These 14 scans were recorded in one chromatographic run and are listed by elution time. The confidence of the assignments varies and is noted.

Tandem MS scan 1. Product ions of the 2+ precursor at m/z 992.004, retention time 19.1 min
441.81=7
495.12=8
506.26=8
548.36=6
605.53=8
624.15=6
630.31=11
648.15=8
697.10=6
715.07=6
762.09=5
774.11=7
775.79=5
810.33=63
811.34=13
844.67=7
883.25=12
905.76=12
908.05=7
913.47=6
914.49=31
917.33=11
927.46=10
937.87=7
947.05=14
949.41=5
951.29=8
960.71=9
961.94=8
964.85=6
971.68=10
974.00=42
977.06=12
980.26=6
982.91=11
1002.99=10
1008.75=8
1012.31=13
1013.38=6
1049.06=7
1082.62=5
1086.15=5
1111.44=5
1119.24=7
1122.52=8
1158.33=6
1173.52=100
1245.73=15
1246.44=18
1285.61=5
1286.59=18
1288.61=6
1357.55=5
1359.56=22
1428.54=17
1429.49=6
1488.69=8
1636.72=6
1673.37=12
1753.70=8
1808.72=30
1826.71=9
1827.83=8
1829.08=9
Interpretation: K(tmt)HEAFESDLAAHQDR, leaning
Measured neutral mass: 1981.993 Da
Labelled peaks:
495.12 b2
624.15 b3
697.10 y6
810.33 y7
811.34 y7 13C
971.68 b6
982.91 prec-H2O++
1012.31 y9
1013.38 y9 13C
1173.52 b8
1286.59 b9
1288.61 y11
1357.55 b10
1359.56 y12
1428.54 b11
1429.49 b11 13C
1488.69 y13
1808.72 b14

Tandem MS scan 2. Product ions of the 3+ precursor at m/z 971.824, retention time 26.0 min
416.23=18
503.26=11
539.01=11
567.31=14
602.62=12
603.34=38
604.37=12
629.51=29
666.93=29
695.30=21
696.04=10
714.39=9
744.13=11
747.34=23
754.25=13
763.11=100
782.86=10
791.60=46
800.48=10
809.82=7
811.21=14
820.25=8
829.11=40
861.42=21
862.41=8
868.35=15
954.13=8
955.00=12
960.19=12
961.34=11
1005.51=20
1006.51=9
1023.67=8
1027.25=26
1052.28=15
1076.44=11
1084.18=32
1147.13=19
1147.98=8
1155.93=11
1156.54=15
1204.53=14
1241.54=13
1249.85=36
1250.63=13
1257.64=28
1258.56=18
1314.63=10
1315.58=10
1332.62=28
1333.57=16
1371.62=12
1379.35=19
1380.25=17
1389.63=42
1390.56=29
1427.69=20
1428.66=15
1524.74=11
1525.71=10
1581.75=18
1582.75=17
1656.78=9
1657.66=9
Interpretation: (tmt)-GEP(ox)GPQGHAGAQGPP(ox)GP(ox)P(ox)GINGSP(ox)GGK(tmt), leaning
Measured neutral mass: 2912.450 Da
Labelled peaks:
416.23 b2
503.26 b8++
539.01 b9++
567.31 b10++
603.34 y4
604.37 y4 13C
629.51 y11++
666.93 b12++
695.30 b13++
714.39 y13++
744.13 b14++
747.34 y6
763.11 y14++
791.60 y15++
800.48 b15++
829.11 b16++
861.42 y7
862.41 y7 13C
868.35 b7
955.00 y19++
1005.51 b8
1006.51 b8 13C
1023.67 y20++
1027.25 b20++
1052.28 y21++
1076.44 b9
1084.18 b21++
1147.13 b23-H2O++
1204.53 b11
1249.85 y25++
1257.64 y11
1258.56 y11 13C
1332.62 b12
1333.57 b12 13C
1371.62 b13-H2O
1389.63 b13
1390.56 b13 13C
1427.69 y13
1428.66 y13 13C
1524.74 y14
1525.71 y14 13C
1581.75 y15
1582.75 y15 13C
1656.78 b16
1657.66 b16 13C

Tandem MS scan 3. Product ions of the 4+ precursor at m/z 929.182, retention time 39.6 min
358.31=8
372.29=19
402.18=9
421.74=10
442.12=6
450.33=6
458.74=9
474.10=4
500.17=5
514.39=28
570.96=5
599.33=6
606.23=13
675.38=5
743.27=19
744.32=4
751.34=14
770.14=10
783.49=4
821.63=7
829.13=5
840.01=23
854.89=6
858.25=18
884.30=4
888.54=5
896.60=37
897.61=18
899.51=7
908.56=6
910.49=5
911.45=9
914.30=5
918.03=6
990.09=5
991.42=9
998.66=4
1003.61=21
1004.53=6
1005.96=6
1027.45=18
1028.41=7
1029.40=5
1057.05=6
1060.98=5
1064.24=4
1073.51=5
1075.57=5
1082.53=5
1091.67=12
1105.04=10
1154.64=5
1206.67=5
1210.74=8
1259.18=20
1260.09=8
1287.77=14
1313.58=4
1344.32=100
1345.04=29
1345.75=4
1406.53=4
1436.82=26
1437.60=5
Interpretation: (tmt)-GDFGHVGQP(ox)GPP(ox)GEDGERGAEGPP(ox)GPTGQAGEP(ox)GPR, tentative
Measured neutral mass: 3712.699 Da
Labelled peaks:
372.29 b5++
402.18 b2
421.74 b6++
442.12 y4
450.33 b7++
514.39 b8++
599.33 b10++
606.23 b4
675.38 y14++
743.27 b5
744.32 b5 13C
770.14 b21+++ or y24+++
840.01 y26+++
854.89 b15++
884.30 y9
896.60 y28+++
899.51 b7
991.42 y31+++
1003.61 y21++
1027.45 b8
1028.41 b8 13C
1060.98 y22++
1082.53 y11
1091.67 b32+++
1105.04 y34+++
1210.74 y25++
1259.18 y26++
1287.77 y27++
1344.32 y28++
1406.53 y15
1436.82 y30++

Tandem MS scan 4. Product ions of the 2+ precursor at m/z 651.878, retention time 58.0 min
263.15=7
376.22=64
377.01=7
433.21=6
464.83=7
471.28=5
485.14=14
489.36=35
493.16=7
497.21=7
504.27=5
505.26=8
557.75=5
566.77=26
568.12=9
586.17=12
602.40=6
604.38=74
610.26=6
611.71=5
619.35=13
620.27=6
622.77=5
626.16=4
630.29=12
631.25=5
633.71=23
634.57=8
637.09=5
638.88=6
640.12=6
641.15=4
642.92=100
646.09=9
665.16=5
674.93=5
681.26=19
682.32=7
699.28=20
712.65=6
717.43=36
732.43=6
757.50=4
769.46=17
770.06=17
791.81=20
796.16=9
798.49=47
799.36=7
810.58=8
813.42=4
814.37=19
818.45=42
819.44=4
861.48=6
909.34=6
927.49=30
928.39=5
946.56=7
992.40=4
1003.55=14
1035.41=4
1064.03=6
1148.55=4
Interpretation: VAEGQTLDLK(tmt), confident
Calculated mass: 1301.7394 Da | Bonds covered: 9 of 9 | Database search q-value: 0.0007 | Measured neutral mass: 1301.741 Da
Labelled peaks:
376.22 y1
471.28 y2-H2O
485.14 b5
489.36 y2
566.77 y8++
586.17 b6
602.40 y9++
604.38 y3
642.92 prec-H2O++
681.26 b7-H2O
699.28 b7
717.43 y4
814.37 b8
818.45 y5
819.44 y5 13C
909.34 b9-H2O
927.49 b9
928.39 b9 13C
946.56 y6
1003.55 y7

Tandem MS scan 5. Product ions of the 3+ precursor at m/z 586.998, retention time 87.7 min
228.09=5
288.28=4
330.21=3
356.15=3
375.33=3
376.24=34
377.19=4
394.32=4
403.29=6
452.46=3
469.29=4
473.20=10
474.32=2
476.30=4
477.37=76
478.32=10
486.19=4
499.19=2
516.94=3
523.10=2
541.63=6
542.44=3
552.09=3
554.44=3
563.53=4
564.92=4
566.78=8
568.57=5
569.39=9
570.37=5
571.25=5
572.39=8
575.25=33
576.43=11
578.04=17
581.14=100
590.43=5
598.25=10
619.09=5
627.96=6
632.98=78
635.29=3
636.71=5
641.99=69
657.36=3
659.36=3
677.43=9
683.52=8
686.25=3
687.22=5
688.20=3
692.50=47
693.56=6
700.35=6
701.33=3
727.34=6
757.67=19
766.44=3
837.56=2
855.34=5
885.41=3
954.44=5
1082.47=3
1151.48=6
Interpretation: VQQLEEQVQSLTK(tmt), confident
Calculated mass: 1757.9726 Da | Bonds covered: 11 of 12 | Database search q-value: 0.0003 | Measured neutral mass: 1757.972 Da
Labelled peaks:
228.09 b2
356.15 b3
376.24 y1
377.19 y1 13C
469.29 b4
477.37 y2
478.32 y2 13C
516.94 y7++
572.39 y3-H2O or y8-H2O++
590.43 y3
598.25 b5
632.98 b11-H2O++
641.99 b11++
659.36 y4-H2O
677.43 y4
692.50 b12++
727.34 b6
757.67 y11-H2O++
766.44 y11++
855.34 b7
954.44 b8
1082.47 b9

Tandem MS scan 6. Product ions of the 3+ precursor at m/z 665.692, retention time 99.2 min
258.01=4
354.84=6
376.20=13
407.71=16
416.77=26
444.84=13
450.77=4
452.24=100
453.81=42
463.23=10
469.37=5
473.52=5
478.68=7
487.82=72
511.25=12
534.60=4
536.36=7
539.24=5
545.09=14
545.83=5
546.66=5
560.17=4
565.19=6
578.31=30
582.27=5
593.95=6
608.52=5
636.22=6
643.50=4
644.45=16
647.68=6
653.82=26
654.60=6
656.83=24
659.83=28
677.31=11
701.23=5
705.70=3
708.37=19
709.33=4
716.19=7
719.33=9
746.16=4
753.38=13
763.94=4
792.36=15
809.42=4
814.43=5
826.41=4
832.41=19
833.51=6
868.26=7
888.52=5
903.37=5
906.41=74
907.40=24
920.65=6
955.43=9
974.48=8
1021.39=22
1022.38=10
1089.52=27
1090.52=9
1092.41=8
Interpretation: (tmt)-ATSETLAADPTPAATIVH, fairly confident
Calculated mass: 1994.0523 Da | Bonds covered: 9 of 17 | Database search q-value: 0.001 | Measured neutral mass: 1994.054 Da | Termini: one end was not made by the enzyme
Labelled peaks:
416.77 b6++
444.84 y9-H2O++
452.24 b7++ or y4-NH3
453.81 y9++
469.37 y4
487.82 b8++
511.25 y10++
545.09 b9++
546.66 y11++
582.27 y12++
593.95 b10++
644.45 b11++
659.83 prec-H2O+++
701.23 b5-H2O
708.37 y7
709.33 y7 13C
719.33 b5
763.94 b14++
809.42 y8
832.41 b6
833.51 b6 13C
903.37 b7
906.41 y9
907.40 y9 13C
920.65 b17++
974.48 b8
1021.39 y10
1022.38 y10 13C
1089.52 b9
1090.52 b9 13C

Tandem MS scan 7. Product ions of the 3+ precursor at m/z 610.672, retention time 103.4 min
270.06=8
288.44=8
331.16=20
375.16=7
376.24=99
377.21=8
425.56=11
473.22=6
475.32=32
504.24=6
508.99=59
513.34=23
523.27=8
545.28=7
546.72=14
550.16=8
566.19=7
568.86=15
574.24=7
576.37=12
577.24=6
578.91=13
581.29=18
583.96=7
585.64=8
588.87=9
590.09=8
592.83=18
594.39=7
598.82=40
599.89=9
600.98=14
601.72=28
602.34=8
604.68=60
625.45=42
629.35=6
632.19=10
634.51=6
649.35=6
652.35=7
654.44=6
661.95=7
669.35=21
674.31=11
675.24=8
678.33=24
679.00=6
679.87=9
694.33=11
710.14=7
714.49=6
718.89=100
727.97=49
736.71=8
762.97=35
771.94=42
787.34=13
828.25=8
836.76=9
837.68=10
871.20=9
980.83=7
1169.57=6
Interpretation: SSLPPVLGTESDATVK(tmt), confident
Calculated mass: 1828.9985 Da | Bonds covered: 7 of 15 | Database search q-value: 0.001 | Measured neutral mass: 1828.994 Da
Labelled peaks:
270.06 b3-H2O
376.24 y1
377.21 y1 13C
475.32 y2
568.86 y9++
576.37 y3
577.24 y3 13C
581.29 b6
604.68 prec-H2O+++
625.45 y10++
629.35 y4-H2O
669.35 b14-H2O++
678.33 b14++
694.33 b7
714.49 y12-H2O++
718.89 b15-H2O++
727.97 b15++
762.97 y13-H2O++
771.94 y13++
828.25 y14++

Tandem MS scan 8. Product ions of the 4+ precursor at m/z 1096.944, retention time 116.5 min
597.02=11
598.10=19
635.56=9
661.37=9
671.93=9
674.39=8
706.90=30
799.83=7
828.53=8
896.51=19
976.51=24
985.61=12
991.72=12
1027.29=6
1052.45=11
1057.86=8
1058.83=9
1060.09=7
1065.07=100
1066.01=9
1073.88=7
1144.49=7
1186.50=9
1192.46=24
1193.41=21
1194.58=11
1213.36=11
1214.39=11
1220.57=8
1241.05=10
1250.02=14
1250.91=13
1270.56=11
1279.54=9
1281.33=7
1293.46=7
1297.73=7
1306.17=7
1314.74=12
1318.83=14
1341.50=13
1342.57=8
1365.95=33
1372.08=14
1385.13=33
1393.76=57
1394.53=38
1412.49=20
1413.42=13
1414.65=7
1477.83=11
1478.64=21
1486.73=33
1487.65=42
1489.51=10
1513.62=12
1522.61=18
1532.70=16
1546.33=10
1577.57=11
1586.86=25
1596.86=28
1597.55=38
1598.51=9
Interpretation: (tmt)-MDAC(cam)C(cam)C(cam)SVGAAWGTEEC(cam)EEC(cam)PMRNTPEYEELC(cam)PR selected as M+1, fairly confident
Calculated mass: 4382.7437 Da | Bonds covered: 14 of 33 | Measured neutral mass: 4383.747 Da (M+1 peak)
Labelled peaks:
674.39 y5
799.83 b12++
896.51 y14++
976.51 y15++
1027.29 b6
1057.86 y26+++
1192.46 y9
1193.41 y9 13C
1213.36 b8
1241.05 y19-H2O++
1250.02 y19++
1270.56 b9
1293.46 y10
1314.74 y20++
1341.50 b10
1342.57 b10 13C
1393.76 y22++
1412.49 b11
1413.42 b11 13C
1486.73 y23++
1489.51 b23++
1522.61 y24++
1546.33 b24++
1596.86 b25++

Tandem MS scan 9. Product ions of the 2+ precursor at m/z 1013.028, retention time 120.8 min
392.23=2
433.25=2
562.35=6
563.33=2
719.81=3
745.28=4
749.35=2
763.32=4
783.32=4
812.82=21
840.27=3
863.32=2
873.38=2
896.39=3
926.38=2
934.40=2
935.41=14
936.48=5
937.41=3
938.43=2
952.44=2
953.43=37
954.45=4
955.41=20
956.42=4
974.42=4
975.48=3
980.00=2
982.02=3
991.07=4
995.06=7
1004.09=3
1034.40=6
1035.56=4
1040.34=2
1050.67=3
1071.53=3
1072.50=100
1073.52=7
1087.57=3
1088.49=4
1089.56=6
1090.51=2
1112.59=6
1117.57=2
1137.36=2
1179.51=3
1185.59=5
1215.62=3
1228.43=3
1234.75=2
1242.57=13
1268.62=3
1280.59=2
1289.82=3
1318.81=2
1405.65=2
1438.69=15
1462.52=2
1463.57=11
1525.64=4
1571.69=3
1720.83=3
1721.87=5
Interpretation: WLAESPVGLPPEEEDK(tmt), confident
Calculated mass: 2024.0305 Da | Bonds covered: 7 of 15 | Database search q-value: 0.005 | Measured neutral mass: 2024.041 Da
Labelled peaks:
719.81 y11++
749.35 y4
763.32 y12++
783.32 b7
840.27 b8
935.41 b9-H2O
936.48 b9-H2O 13C
953.43 b9
954.45 b9 13C
1004.09 prec-H2O++
1072.50 y7
1073.52 y7 13C
1185.59 y8
1242.57 y9
1405.65 b13
1438.69 y11
1525.64 y12

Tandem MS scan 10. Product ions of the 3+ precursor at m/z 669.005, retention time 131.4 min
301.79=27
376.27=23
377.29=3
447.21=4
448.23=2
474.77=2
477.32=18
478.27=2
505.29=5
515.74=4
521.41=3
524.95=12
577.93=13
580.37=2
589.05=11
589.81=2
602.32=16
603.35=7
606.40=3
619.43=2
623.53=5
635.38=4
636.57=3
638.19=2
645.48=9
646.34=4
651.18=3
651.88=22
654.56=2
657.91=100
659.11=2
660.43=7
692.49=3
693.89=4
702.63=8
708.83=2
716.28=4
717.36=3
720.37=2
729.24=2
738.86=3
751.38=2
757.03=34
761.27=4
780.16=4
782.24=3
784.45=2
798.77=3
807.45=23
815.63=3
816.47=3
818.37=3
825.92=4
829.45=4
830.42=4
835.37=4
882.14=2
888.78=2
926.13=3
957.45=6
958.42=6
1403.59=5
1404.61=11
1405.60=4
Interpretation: ELLSSWLQSDDEPEK(tmt), confident
Calculated mass: 2003.9891 Da | Bonds covered: 6 of 14 | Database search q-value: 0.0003 | Measured neutral mass: 2003.993 Da
Labelled peaks:
301.79 y3++
376.27 y1
377.29 y1 13C
505.29 y2
524.95 y7++
589.05 y8++
602.32 y3
603.35 y3 13C
645.48 y9++
702.63 b12++
716.28 b6
829.45 b7
957.45 b8
1403.59 b12

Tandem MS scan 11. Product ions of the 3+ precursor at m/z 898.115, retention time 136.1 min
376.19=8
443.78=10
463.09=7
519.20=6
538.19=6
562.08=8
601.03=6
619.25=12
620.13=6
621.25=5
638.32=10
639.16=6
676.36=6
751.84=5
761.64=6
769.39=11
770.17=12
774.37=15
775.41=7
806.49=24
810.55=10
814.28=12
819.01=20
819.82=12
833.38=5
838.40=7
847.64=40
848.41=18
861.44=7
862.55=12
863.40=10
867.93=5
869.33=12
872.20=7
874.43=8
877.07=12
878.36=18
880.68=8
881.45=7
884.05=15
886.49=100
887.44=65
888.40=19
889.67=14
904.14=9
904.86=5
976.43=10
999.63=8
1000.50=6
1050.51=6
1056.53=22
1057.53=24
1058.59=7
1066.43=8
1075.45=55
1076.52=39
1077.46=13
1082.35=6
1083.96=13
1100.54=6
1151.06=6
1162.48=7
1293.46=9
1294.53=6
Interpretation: (tmt)-STQDLSDVSMDEVGIPLR(cit)NTER, fairly confident
Calculated mass: 2691.3224 Da | Bonds covered: 12 of 21 | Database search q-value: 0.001 | Measured neutral mass: 2691.323 Da
Labelled peaks:
443.78 y7++
519.20 y4
676.36 y5
769.39 b12++
774.37 b5
775.41 b5 13C
819.01 b13++
833.38 a6
838.40 b14-H2O++
847.64 b14++
861.44 b6
869.33 y7-NH3
886.49 y7
887.44 y7 13C
904.14 b15++
976.43 b7
999.63 y8
1000.50 y8 13C
1056.53 y9
1057.53 b8-H2O
1058.59 b8-H2O 13C
1075.45 b8
1076.52 b8 13C
1162.48 b9
1293.46 b10
1294.53 b10 13C

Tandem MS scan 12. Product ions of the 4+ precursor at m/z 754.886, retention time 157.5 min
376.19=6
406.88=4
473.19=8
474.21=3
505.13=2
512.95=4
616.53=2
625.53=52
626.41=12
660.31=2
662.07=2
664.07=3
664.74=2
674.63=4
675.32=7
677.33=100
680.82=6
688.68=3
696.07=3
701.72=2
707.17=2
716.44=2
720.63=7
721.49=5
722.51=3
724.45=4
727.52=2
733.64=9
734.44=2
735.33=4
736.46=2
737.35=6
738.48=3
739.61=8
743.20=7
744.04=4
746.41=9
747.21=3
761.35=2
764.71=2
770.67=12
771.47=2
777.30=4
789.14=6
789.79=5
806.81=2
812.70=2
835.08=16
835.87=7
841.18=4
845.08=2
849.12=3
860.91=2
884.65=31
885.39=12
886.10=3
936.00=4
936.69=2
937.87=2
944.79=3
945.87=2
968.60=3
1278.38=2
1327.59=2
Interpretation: (tmt)-EFFVDDSEEIVEVPQPDPNQPK(tmt), fairly confident
Calculated mass: 3015.5119 Da | Bonds covered: 7 of 21 | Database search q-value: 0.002 | Measured neutral mass: 3015.515 Da
Labelled peaks:
376.19 y1
473.19 y2
474.21 y2 13C
625.53 y9++ or a3
739.61 y11++
770.67 b11++
789.14 y12++
835.08 b12++
884.65 b13++
1327.59 b9

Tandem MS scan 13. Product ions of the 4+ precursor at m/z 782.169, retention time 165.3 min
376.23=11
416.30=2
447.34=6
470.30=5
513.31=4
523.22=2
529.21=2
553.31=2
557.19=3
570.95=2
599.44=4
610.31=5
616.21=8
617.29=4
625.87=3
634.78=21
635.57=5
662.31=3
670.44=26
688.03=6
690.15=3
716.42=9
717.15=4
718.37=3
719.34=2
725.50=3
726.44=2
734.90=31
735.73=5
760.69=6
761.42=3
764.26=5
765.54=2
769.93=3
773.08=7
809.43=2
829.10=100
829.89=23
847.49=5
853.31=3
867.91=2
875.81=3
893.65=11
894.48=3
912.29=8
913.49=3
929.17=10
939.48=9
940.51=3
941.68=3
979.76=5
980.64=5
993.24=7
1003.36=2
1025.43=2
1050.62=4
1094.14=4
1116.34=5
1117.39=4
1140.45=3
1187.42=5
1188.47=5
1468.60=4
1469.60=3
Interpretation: (tmt)-EQEPAQLN(deam)GAAEPGAGPPQLPEALLLQR selected as M+1, fairly confident
Calculated mass: 3123.6403 Da | Bonds covered: 12 of 27 | Measured neutral mass: 3124.647 Da (M+1 peak)
Labelled peaks:
416.30 y3
529.21 y4
616.21 b3
617.29 b3 13C
634.78 b10++
670.44 b11++
716.42 y13++
734.90 b12++
829.10 y16++
847.49 b15++
875.81 b16++
893.65 y17++
912.29 b6
913.49 b6 13C
929.17 y18++
939.48 y8
940.51 y8 13C
1025.43 b7
1050.62 y21++
1140.45 b8
1468.60 b12
1469.60 b12 13C

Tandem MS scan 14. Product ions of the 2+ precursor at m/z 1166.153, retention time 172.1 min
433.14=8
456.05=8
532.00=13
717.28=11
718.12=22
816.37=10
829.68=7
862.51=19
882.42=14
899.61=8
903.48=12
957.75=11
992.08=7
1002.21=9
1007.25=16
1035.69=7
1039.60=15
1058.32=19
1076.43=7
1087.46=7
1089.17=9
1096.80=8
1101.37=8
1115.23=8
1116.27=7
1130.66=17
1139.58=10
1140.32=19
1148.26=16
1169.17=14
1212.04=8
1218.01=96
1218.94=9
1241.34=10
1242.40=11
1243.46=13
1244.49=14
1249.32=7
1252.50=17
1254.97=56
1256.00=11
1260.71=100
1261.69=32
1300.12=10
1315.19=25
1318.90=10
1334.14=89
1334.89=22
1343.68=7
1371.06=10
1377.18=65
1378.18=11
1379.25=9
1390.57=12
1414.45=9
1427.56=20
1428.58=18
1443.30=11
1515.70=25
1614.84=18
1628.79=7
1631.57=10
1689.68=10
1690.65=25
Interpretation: no peptide assigned
Measured neutral mass: 2330.291 Da

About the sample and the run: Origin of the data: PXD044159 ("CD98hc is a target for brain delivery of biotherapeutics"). organism=Homo sapiens. The study engineers an Fc-based transport vehicle binding CD98hc (SLC3A2) to carry antibodies across the blood-brain barrier, and characterises its kinetics and biodistribution in knock-in mice and cynomolgus monkeys. These runs are TMT-multiplexed proteomics of isolated brain vessels (capillaries), likely used to profile membrane transporter targets such as CD98hc at the blood-brain barrier. The runs are two TMT sets, each split into 8 high-pH fractions. Cleaved with trypsin. The instrument was Orbitrap Fusion, and the fragmentation method was CID. Fragment m/z values are accurate only to about 0.5.